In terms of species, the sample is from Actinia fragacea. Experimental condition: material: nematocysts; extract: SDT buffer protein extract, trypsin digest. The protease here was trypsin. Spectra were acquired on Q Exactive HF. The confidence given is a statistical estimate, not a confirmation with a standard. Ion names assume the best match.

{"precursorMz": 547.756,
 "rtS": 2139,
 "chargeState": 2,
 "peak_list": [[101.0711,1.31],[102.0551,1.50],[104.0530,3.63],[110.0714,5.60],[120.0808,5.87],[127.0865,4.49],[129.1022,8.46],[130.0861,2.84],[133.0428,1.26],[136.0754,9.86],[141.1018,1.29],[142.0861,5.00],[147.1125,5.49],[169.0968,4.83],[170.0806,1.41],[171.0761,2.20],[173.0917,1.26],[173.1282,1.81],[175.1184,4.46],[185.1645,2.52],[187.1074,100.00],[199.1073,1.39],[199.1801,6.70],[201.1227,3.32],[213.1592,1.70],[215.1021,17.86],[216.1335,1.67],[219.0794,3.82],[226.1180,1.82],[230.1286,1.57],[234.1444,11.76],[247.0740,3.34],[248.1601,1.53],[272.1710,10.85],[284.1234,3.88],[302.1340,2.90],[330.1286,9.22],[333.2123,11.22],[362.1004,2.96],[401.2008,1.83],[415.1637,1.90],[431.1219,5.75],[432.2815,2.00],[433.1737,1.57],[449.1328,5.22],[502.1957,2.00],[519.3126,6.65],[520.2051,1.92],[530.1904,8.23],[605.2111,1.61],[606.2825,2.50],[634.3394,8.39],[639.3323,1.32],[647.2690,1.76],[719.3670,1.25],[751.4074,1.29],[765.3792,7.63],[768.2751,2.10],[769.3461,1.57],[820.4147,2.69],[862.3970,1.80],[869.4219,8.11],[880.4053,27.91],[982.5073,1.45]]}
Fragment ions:
ion	m/z
imm(M)	104.0530
y1-H2O	129.1022
y1-NH3	130.0861
y1	147.1125
a2	187.1074
b2	215.1021
y2-H2O	216.1335
DM-CO internal	219.0794
y2	234.1444
DM internal	247.0740
a3	302.1340
b3	330.1286
y3	333.2123
DMD internal	362.1004
DSVV internal	401.2008
y4	432.2815
MDSV internal	433.1737
DMDS internal	449.1328
y5	519.3126
y6	634.3394
y7	765.3792
y8-H2O	862.3970
y8	880.4053
Possible identities:
#1 DVDMDSVVSK - 0.99
Intensity explained: 65%
Bonds covered: 8 of 9
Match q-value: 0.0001
Source protein: Heat shock protein beta-6-like (LOC116303826, A0A6P8IQR8)
Neutral mass: 1093.497 Da
Order not fixed by the main ion series: D1-V2